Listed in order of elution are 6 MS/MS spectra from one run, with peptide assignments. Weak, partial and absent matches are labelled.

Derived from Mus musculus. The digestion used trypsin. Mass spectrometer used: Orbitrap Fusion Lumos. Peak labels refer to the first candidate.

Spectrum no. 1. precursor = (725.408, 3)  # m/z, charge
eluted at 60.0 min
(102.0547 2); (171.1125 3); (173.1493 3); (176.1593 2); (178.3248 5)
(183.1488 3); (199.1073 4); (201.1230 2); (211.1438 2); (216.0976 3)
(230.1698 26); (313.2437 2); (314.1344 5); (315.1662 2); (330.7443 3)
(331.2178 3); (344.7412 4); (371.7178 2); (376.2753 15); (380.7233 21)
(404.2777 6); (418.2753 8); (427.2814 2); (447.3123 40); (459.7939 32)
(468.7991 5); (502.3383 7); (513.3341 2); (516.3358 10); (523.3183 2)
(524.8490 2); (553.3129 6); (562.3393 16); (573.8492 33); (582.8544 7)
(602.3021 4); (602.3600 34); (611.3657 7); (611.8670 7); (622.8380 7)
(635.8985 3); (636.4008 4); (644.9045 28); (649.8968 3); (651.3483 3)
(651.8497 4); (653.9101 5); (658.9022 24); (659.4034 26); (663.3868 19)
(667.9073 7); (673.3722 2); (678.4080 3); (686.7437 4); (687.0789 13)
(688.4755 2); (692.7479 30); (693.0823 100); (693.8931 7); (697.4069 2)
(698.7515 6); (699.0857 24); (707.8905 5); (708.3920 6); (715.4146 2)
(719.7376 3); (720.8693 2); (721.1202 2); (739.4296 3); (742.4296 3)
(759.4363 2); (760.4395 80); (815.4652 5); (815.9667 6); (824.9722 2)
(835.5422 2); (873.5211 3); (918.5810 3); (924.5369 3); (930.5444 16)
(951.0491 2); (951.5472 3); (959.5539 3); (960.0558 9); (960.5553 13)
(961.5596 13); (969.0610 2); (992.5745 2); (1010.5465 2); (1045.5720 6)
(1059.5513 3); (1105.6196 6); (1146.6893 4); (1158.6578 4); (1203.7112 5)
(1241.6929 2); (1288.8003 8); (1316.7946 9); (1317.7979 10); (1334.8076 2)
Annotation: [(376.2753, "y1 +K[TMT6plex]"), (447.3123, "y2 +A"), (562.3393, "y3 +D"), (663.3868, "y4 +T"), (760.4395, "y5 +P"), (380.7233, "y5 2+"), (873.5211, "y6 +L"), (930.5444, "y7 +G"), (1045.5720, "y8 +N[Deamidated]"), (1158.6578, "y9 +I"), (331.2178, "b1 +[TMT6plex]-T"), (688.4755, "b2 +K[TMT6plex]"), (344.7412, "b2 2+"), (835.5422, "b3 +F"), (418.2753, "b3 2+"), (622.8380, "b6 2+ +T[Phospho]IN[Deamidated]"), (651.3483, "b7 2+ +G"), (707.8905, "b8 2+ +L"), (742.4296, "y5-H2O"), (371.7178, "y5-H2O 2+"), (1241.6929, "y10-H3PO4"), (918.5810, "b4-H3PO4"), (459.7939, "b4-H3PO4 2+"), (516.3358, "b5-H3PO4 2+"), (1146.6893, "b6-H3PO4"), (573.8492, "b6-H3PO4 2+"), (1203.7112, "b7-H3PO4"), (602.3600, "b7-H3PO4 2+"), (1316.7946, "b8-H3PO4"), (658.9022, "b8-H3PO4 2+"), (815.4652, "b11-H3PO4 2+"), (692.7479, "p-H3PO4 3+"), (719.7376, "p-NH3 3+"), (171.1125, "int GL"), (183.1488, "int LP-CO"), (199.1073, "int PT"), (211.1438, "int LP"), (314.1344, "int PTD"), (230.1698, "cleaved tag"), (651.8497, "b7 2+ 13C"), (659.4034, "b8-H3PO4 2+ 13C"), (708.3920, "b8 2+ 13C"), (815.9667, "b11-H3PO4 2+ 13C"), (1317.7979, "b8-H3PO4 13C")]
First choice: [TMT6plex]-TK[TMT6plex]FT[Phospho]IN[Deamidated]GLPTDAK[TMT6plex] - 0.90

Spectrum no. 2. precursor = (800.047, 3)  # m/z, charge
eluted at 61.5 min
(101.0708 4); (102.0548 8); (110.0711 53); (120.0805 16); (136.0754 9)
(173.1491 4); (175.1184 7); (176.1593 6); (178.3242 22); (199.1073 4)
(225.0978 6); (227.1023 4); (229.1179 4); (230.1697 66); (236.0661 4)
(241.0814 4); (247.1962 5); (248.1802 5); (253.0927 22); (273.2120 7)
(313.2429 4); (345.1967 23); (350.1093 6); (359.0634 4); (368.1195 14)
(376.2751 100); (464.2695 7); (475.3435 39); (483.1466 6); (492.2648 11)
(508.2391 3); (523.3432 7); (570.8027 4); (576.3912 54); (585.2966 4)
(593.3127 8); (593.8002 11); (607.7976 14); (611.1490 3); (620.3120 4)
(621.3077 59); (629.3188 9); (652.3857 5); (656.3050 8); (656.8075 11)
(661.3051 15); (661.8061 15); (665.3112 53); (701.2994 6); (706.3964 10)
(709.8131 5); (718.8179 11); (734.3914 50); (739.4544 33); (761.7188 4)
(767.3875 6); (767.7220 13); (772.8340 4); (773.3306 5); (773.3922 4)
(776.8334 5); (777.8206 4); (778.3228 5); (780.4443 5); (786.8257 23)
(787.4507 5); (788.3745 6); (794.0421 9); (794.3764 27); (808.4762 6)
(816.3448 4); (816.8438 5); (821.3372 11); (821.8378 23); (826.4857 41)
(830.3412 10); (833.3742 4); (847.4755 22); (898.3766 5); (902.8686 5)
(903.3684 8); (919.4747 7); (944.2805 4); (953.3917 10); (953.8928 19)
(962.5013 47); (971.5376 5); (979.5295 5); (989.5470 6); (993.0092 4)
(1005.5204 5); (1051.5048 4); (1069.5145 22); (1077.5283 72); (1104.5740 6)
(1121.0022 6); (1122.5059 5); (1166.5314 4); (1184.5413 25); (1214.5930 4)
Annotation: [(376.2751, "y1 +K[TMT6plex]"), (475.3435, "y2 +V"), (576.3912, "y3 +T"), (739.4544, "y4 +Y"), (826.4857, "y5 +S"), (1069.5145, "y6 +Y[Phospho]"), (1184.5413, "y7 +D"), (661.3051, "y8 2+ +H"), (718.8179, "y9 2+ +N[Deamidated]"), (345.1967, "b1 +[TMT6plex]-D"), (492.2648, "b2 +F"), (621.3077, "b3 +E"), (734.3914, "b4 +I"), (847.4755, "b5 +I"), (962.5013, "b6 +D"), (1077.5283, "b7 +N[Deamidated]"), (1214.5930, "b8 +H"), (607.7976, "b8 2+"), (665.3112, "b9 2+ +D"), (786.8257, "b10 2+ +Y[Phospho]"), (830.3412, "b11 2+ +S"), (808.4762, "y5-H2O"), (1051.5048, "y6-H2O"), (1166.5314, "y7-H2O"), (709.8131, "y9-H2O 2+"), (656.3050, "b9-H2O 2+"), (777.8206, "b10-H2O 2+"), (821.3372, "b11-H2O 2+"), (902.8686, "b12-H2O 2+"), (903.3684, "b12-NH3 2+"), (953.3917, "b13-H2O 2+"), (953.8928, "b13-NH3 2+"), (464.2695, "a2"), (593.3127, "a3"), (706.3964, "a4"), (767.3875, "p-H3PO4 3+"), (794.0421, "p-H2O 3+"), (794.3764, "p-NH3 3+"), (225.0978, "int N[Deamidated]H-CO"), (229.1179, "int ID"), (253.0927, "int N[Deamidated]H"), (359.0634, "int DY[Phospho]"), (368.1195, "int DN[Deamidated]H"), (483.1466, "int DN[Deamidated]HD"), (611.1490, "int N[Deamidated]HDY[Phospho]"), (102.0548, "imm E"), (110.0711, "imm H"), (120.0805, "imm F"), (136.0754, "imm Y"), (230.1697, "cleaved tag"), (656.8075, "b9-H2O 2+ 13C"), (661.8061, "y8 2+ 13C"), (767.7220, "p-H3PO4 3+ 13C"), (778.3228, "b10-H2O 2+ 13C")]
First choice: [TMT6plex]-DFEIIDN[Deamidated]HDY[Phospho]SYTVK[TMT6plex] - 0.90

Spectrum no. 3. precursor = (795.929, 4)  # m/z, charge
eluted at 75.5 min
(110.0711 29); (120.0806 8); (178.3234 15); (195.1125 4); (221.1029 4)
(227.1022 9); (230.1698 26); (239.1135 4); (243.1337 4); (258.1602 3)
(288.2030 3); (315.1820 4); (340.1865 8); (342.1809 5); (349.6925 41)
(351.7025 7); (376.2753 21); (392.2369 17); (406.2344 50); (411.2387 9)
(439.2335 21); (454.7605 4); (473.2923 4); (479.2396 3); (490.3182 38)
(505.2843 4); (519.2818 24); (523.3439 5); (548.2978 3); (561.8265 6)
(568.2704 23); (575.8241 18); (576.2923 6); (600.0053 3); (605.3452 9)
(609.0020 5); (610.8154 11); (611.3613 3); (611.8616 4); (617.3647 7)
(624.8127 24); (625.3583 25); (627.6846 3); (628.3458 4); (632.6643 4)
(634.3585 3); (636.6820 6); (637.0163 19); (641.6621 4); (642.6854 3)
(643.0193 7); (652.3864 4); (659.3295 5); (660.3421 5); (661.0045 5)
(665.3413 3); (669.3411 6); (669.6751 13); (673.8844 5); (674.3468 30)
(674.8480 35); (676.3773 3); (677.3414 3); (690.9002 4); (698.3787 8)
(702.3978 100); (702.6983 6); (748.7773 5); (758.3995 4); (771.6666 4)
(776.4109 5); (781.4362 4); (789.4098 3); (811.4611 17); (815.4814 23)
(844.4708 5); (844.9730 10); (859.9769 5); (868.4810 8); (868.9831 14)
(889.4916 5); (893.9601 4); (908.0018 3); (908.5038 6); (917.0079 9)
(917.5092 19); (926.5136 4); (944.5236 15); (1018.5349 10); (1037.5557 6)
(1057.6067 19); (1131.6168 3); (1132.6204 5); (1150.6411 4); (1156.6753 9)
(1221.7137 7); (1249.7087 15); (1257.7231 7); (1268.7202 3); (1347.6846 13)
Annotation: [(376.2753, "y1 +K[TMT6plex]"), (490.3182, "y2 +N"), (605.3452, "y3 +D"), (702.3978, "y4 +P"), (351.7025, "y4 2+"), (815.4814, "y5 +L"), (944.5236, "y6 +E"), (1057.6067, "y7 +L"), (1156.6753, "y8 +V"), (1257.7231, "y9 +T"), (868.4810, "y13 2+"), (917.0079, "y14 2+ +P"), (258.1602, "b2 2+ +[TMT6plex]-RE"), (315.1820, "b3 2+ +N"), (568.2704, "b7 2+"), (624.8127, "b8 2+ +I"), (1347.6846, "b9 +V"), (674.3468, "b9 2+"), (641.6621, "b14 3+"), (473.2923, "y2-NH3"), (926.5136, "y6-H2O"), (908.0018, "y14-H2O 2+"), (698.3787, "b4-H3PO4"), (349.6925, "b4-H3PO4 2+"), (811.4611, "b5-H3PO4"), (406.2344, "b5-H3PO4 2+"), (454.7605, "b6-H3PO4 2+"), (1037.5557, "b7-H3PO4"), (519.2818, "b7-H3PO4 2+"), (1150.6411, "b8-H3PO4"), (575.8241, "b8-H3PO4 2+"), (1249.7087, "b9-H3PO4"), (625.3583, "b9-H3PO4 2+"), (665.3413, "b9-H2O 2+"), (673.8844, "b10-H3PO4 2+"), (844.4708, "b13-H3PO4 2+"), (195.1125, "int PP"), (221.1029, "int HT-H2O"), (227.1022, "int PE"), (239.1135, "int HT"), (243.1337, "int EI"), (340.1865, "int LPE"), (342.1809, "int PPF"), (439.2335, "int PPPF"), (479.2396, "int PPFH"), (576.2923, "int PPPFH"), (677.3414, "int PPPFHT"), (110.0711, "imm H"), (120.0806, "imm F"), (230.1698, "cleaved tag"), (674.8480, "b9 2+ 13C"), (844.9730, "b13-H3PO4 2+ 13C"), (868.9831, "y13 2+ 13C"), (908.5038, "y14-H2O 2+ 13C"), (917.5092, "y14 2+ 13C")]
First choice: [TMT6plex]-RENS[Phospho]LPEIVPPPFHTVLELPDNK[TMT6plex] isolated at M+1 - 0.99
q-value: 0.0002

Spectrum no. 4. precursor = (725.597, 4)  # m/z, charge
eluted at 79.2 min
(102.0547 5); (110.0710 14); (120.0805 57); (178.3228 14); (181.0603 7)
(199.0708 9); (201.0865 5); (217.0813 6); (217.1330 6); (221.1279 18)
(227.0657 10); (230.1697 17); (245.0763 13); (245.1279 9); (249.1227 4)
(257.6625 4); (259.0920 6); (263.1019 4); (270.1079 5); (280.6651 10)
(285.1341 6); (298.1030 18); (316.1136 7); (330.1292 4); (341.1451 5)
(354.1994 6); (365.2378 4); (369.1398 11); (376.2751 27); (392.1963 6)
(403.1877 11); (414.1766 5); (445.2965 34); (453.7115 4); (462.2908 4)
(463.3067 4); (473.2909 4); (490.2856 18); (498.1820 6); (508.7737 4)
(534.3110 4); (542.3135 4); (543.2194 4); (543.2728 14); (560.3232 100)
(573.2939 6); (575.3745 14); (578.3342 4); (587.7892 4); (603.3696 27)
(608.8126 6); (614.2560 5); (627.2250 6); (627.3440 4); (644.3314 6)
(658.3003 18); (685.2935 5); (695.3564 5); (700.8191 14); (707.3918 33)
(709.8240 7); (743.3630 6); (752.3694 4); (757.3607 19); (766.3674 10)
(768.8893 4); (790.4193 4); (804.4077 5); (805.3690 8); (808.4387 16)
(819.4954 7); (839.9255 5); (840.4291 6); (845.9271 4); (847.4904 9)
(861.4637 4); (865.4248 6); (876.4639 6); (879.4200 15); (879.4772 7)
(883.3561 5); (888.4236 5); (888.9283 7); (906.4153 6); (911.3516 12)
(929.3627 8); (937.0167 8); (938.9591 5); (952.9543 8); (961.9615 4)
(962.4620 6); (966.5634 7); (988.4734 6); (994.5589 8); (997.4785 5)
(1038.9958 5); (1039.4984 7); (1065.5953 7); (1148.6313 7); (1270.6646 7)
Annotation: [(376.2751, "y1 +K[TMT6plex]"), (543.2728, "y2 +S[Phospho]"), (658.3003, "y3 +D"), (805.3690, "y4 +F"), (403.1877, "y4 2+"), (906.4153, "y5 +T"), (453.7115, "y5 2+"), (709.8240, "b10 2+"), (766.3674, "b11 2+ +I"), (888.4236, "b13 2+ +PF"), (961.9615, "b14 2+ +F"), (997.4785, "b15 2+ +A"), (445.2965, "y2-H3PO4"), (560.3232, "y3-H3PO4"), (280.6651, "y3-H3PO4 2+"), (707.3918, "y4-H3PO4"), (354.1994, "y4-H3PO4 2+"), (808.4387, "y5-H3PO4"), (879.4772, "y6-H3PO4"), (1270.6646, "y9-H3PO4"), (700.8191, "b10-H2O 2+"), (757.3607, "b11-H2O 2+"), (879.4200, "b13-H2O 2+"), (952.9543, "b14-H2O 2+"), (988.4734, "b15-H2O 2+"), (1038.9958, "b16-H2O 2+"), (201.0865, "int AE"), (217.1330, "int PF-CO"), (221.1279, "int TF-CO"), (245.1279, "int PF"), (249.1227, "int TF"), (259.0920, "int EE"), (263.1019, "int FD"), (285.1341, "int FH"), (330.1292, "int AEE"), (392.1963, "int PFF"), (414.1766, "int EFH"), (543.2194, "int EEFH"), (102.0547, "imm E"), (110.0710, "imm H"), (120.0805, "imm F"), (230.1697, "cleaved tag"), (888.9283, "b13 2+ 13C"), (962.4620, "b14 2+ 13C"), (1039.4984, "b16-H2O 2+ 13C")]
First choice: [TMT6plex]-EDAAEEFHPYIPFFATFDS[Phospho]K[TMT6plex] - 0.90
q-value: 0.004 | Specificity: one end was not made by the enzyme

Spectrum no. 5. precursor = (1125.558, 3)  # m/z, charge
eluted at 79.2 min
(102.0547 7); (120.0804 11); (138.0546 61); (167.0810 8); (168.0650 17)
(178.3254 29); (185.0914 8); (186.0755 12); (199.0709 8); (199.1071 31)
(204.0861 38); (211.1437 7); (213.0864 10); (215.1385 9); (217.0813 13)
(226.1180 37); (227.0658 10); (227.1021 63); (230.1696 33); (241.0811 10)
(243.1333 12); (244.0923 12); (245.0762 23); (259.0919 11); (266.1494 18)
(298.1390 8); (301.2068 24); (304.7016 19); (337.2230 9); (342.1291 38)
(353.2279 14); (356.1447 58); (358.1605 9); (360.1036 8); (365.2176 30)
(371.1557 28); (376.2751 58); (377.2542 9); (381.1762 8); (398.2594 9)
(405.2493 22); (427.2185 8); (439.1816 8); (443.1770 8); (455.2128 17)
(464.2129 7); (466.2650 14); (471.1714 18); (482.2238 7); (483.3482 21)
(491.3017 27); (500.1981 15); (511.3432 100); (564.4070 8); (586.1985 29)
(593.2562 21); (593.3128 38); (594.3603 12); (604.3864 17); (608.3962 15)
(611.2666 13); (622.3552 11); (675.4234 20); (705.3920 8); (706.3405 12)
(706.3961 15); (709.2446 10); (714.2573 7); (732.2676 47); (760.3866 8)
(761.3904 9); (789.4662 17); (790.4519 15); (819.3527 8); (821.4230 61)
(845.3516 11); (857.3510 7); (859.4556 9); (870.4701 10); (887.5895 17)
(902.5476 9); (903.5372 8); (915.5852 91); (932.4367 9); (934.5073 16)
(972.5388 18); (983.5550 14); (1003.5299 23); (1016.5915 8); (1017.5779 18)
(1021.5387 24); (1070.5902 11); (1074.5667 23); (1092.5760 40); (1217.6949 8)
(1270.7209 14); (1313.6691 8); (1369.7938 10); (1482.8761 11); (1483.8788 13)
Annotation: [(732.2676, "y7"), (845.3516, "y8 +L"), (301.2068, "b1 +[TMT6plex]-A"), (398.2594, "b2 +P"), (511.3432, "b3 +L"), (608.3962, "b4 +P"), (915.5852, "b7 +PPL"), (1270.7209, "b10 +PEE"), (1369.7938, "b11 +V"), (1482.8761, "b12 +I"), (244.0923, "y3-H2O"), (714.2573, "y7-H2O"), (483.3482, "a3"), (887.5895, "a7"), (342.1291, "int PED"), (356.1447, "int PEE"), (358.1605, "int EEV"), (360.1036, "int DED"), (405.2493, "int PLPP"), (455.2128, "int PEEV"), (471.1714, "int PEDE"), (586.1985, "int PEDED"), (709.2446, "int PDSS[Phospho]LE"), (102.0547, "imm E"), (230.1696, "cleaved tag"), (1483.8788, "b12 13C")]
First choice: [TMT6plex]-APLPPPLPEEVIPQPDSS[Phospho]LEILPEDEDGA isolated at M+1 - 0.45; or [TMT6plex]-APLPPPLPEEVIPQPDS[Phospho]SLEILPEDEDGA isolated at M+1 - 0.40
Localization is not certain.

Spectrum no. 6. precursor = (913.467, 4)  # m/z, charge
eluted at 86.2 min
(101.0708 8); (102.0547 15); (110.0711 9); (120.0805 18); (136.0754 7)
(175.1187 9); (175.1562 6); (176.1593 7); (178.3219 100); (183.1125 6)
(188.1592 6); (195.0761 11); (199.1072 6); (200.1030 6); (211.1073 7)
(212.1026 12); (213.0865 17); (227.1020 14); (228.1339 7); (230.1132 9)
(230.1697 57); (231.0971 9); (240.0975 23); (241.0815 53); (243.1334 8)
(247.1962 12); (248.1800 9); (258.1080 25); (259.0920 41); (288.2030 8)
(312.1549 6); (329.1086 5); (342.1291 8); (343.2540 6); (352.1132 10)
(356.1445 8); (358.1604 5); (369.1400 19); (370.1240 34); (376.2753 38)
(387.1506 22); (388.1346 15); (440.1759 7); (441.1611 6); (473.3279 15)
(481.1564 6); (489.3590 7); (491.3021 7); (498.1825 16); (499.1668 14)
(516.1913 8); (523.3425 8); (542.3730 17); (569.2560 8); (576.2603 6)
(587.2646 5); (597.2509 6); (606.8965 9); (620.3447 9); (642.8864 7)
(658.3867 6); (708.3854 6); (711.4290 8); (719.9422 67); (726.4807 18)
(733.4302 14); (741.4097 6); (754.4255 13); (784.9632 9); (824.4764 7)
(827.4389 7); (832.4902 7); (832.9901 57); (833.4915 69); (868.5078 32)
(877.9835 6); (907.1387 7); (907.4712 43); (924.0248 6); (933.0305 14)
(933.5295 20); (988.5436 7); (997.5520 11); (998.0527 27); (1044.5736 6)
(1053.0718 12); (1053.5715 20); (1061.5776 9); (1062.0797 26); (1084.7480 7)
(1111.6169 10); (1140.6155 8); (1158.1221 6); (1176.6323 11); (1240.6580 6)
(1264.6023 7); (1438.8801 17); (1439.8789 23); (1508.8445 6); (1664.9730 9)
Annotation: [(376.2753, "y1 +K[TMT6plex]"), (473.3279, "y2 +P"), (726.4807, "y4 +PR"), (542.3730, "y5 2+ +K[TMT6plex]"), (606.8965, "y6 2+ +E"), (1438.8801, "y8 +PE"), (719.9422, "y8 2+"), (1664.9730, "y10 +PE"), (832.9901, "y10 2+"), (868.5078, "y11 2+ +A"), (933.0305, "y12 2+ +E"), (997.5520, "y13 2+ +E"), (1061.5776, "y14 2+ +Q"), (711.4290, "y8-NH3 2+"), (824.4764, "y10-NH3 2+"), (924.0248, "y12-H2O 2+"), (988.5436, "y13-H2O 2+"), (1053.0718, "y14-NH3 2+"), (356.1445, "int EPE"), (358.1604, "int VEE"), (369.1400, "int QEE-H2O"), (370.1240, "int EEE-H2O"), (387.1506, "int QEE"), (388.1346, "int EEE"), (516.1913, "int QEEE"), (101.0708, "imm Q"), (102.0547, "imm E"), (230.1697, "cleaved tag"), (833.4915, "y10 2+ 13C"), (933.5295, "y12 2+ 13C"), (1053.5715, "y14-NH3 2+ 13C"), (1439.8789, "y8 13C")]
First choice: [TMT6plex]-QVEEEAQEEEVQEEAPEPEEK[TMT6plex]PRPK[TMT6plex] - 0.90
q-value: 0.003 | Specificity: one end was not made by the enzyme